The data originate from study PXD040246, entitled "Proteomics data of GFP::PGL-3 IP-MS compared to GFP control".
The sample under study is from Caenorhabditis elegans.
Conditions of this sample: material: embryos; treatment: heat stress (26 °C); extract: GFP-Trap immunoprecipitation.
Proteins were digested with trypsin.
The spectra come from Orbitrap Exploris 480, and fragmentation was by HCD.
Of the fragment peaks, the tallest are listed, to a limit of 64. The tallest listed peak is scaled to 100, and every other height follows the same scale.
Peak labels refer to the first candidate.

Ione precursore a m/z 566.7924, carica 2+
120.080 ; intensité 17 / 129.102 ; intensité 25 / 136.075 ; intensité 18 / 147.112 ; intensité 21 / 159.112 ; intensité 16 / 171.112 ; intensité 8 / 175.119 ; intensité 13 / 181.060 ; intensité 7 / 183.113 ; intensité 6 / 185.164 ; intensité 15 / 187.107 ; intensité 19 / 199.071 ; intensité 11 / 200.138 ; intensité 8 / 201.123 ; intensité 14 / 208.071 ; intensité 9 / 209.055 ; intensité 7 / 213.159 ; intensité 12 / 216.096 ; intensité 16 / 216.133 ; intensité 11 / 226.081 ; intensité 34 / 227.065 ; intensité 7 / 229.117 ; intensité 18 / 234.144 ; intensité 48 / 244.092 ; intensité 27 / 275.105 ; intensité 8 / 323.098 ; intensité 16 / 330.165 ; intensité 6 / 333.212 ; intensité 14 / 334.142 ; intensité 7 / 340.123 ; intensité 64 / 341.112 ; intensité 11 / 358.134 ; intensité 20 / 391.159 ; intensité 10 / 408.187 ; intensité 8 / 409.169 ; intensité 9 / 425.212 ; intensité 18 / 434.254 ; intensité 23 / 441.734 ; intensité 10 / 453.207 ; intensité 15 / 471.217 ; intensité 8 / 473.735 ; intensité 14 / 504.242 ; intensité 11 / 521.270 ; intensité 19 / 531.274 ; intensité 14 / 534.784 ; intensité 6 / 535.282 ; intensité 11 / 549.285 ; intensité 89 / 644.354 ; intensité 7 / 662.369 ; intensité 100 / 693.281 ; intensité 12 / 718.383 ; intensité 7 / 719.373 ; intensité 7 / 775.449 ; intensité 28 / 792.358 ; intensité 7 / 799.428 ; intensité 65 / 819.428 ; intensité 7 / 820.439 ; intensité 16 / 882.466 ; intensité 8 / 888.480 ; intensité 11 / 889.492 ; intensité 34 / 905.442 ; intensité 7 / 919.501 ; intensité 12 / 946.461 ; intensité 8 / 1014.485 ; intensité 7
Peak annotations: 147.112 = y1, 234.144 = y2, 333.212 = y3, 434.254 = y4, 549.285 = y5, 662.369 = y6, 775.449 = y7, 889.492 = y8, 244.092 = b2, 358.134 = b3, 471.217 = b4, 129.102 = y1-H2O, 216.133 = y2-H2O, 531.274 = y5-H2O, 644.354 = y6-H2O, 226.081 = b2-H2O, 227.065 = b2-NH3, 340.123 = b3-H2O, 453.207 = b4-H2O, 216.096 = a2, 159.112 = VS-CO internal, 183.113 = TV-H2O internal, 187.107 = VS internal, 201.123 = TV internal, 229.117 = ID internal, 330.165 = IDT internal
Call: ENNLIDTVSK - fairly high
Monoisotopic mass: 1131.5772 Da
Precursor mass error: -6.1 ppm
Matched intensity: 60%
Bonds covered: 8 of 9
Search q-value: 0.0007